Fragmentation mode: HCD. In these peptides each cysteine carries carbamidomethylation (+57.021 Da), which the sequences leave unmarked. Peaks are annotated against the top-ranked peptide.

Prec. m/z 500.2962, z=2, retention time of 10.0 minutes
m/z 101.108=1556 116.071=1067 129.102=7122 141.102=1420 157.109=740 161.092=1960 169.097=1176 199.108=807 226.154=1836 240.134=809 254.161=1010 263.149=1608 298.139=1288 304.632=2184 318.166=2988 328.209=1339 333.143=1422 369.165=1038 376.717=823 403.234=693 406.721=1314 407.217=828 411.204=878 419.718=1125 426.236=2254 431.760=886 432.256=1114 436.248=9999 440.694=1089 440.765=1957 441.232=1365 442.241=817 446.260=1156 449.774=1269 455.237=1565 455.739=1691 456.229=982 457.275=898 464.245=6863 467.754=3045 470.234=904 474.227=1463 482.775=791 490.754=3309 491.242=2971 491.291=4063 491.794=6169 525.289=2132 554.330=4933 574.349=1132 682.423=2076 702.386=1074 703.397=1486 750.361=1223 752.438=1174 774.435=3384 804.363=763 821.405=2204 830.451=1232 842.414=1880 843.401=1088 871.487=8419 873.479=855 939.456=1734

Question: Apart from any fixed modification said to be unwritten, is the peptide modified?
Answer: None to report.

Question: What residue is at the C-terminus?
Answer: Threonine [T].

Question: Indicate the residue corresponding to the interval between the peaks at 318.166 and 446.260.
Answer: The difference is 128.094, which corresponds to lysine (K), residue mass 128.095.

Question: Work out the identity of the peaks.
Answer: 318.166 is y3+ | 446.260 is y4+ | 574.349 is y5+ | 703.397 is y6+ | 774.435 is y7+ | 871.487 is y8+ | 436.248 is y8++ | 226.154 is b2+ | 426.236 is b4+ | 554.330 is b5+ | 682.423 is b6+ | 440.765 is b8++ | 431.760 is b8-H2O++ | 432.256 is b8-NH3++ | 101.108 is a1+ | 491.291 is precursor-H2O++ | 298.139 is int PAE | 457.275 is int AEKK

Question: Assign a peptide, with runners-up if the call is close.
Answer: KPAEKKPTT
Confidence: 99%
Alternatives: none found